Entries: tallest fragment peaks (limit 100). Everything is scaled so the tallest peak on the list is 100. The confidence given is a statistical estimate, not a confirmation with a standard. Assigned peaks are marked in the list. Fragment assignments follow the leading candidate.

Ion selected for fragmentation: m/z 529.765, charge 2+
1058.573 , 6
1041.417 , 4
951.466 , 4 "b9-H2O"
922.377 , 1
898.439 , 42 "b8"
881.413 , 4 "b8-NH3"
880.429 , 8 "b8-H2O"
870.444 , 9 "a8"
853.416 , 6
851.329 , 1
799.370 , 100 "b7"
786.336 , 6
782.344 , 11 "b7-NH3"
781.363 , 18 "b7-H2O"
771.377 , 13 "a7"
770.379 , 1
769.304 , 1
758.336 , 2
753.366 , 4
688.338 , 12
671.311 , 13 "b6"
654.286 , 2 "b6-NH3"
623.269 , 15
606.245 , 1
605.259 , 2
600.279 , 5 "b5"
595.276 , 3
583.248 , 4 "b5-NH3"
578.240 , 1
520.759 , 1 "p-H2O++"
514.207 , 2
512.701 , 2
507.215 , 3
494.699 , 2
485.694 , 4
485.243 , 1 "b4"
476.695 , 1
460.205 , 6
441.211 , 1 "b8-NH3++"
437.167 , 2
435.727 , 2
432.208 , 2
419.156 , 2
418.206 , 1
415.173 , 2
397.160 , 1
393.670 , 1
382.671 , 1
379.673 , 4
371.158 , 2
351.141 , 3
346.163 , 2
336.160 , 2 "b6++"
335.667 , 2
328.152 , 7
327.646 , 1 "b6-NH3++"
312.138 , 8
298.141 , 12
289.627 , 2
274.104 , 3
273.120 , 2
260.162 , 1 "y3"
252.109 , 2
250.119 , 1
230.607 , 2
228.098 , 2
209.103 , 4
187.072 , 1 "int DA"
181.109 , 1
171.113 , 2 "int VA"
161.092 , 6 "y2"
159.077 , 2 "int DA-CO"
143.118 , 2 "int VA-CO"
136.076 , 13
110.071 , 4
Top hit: QAREDAQVAA
Probability correct: 0.99
Intensity explained: 59% | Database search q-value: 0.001 | Protein match: Annexin A6 (ANXA6, P08133) | Order taken from the database: Q1-E4

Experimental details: Biological source: Homo sapiens. Enzyme: none (no digestion step). Instrument for these spectra: Orbitrap Ascend.